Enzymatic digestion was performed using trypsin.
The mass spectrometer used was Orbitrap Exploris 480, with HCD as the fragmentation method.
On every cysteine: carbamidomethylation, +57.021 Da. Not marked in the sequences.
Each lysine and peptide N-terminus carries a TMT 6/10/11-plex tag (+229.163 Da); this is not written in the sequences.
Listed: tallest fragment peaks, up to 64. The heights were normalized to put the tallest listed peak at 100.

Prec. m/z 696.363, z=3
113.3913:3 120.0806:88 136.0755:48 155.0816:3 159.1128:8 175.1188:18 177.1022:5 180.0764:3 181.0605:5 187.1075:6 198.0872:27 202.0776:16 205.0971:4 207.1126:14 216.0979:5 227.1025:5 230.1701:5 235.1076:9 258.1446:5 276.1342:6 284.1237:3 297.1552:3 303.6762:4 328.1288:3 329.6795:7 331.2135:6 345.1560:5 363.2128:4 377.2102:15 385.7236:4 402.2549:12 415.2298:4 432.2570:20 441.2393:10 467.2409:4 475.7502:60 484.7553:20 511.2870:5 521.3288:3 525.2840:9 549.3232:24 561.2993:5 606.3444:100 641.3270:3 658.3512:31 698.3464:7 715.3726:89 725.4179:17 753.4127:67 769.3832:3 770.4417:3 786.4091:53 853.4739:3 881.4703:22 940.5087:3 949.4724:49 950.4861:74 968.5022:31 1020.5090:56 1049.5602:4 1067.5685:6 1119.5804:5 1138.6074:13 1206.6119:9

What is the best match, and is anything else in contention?
TAFGFQSVAYAGPETGVR
Confidence in the match: 0.99

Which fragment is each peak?
120.0806 -> imm F, 136.0755 -> imm Y, 155.0816 -> GP internal, 159.1128 -> SV-CO internal, 175.1188 -> y1, 177.1022 -> FG-CO internal, 187.1075 -> SV internal, 198.0872 -> QS-H2O internal, 205.0971 -> FG internal, 207.1126 -> AY-CO internal, 216.0979 -> QS internal, 227.1025 -> PE internal, 230.1701 -> intact tag, 235.1076 -> AY internal, 258.1446 -> SVA internal, 276.1342 -> FQ internal, 284.1237 -> GPE internal, 329.6795 -> y6++, 331.2135 -> b1, 402.2549 -> b2, 415.2298 -> y4-NH3, 432.2570 -> y4, 521.3288 -> a3, 549.3232 -> b3, 561.2993 -> y5, 606.3444 -> b4, 641.3270 -> y6-NH3, 658.3512 -> y6, 698.3464 -> y7-NH3, 715.3726 -> y7, 725.4179 -> a5, 753.4127 -> b5, 769.3832 -> y8-NH3, 786.4091 -> y8, 853.4739 -> a6, 881.4703 -> b6, 940.5087 -> a7, 949.4724 -> y9, 950.4861 -> b7-H2O, 968.5022 -> b7, 1020.5090 -> y10, 1049.5602 -> b8-H2O, 1067.5685 -> b8, 1119.5804 -> y11, 1138.6074 -> b9, 1206.6119 -> y12

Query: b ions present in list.
b1, b2, b3, b4, b5, b6, b7, b8 and b9.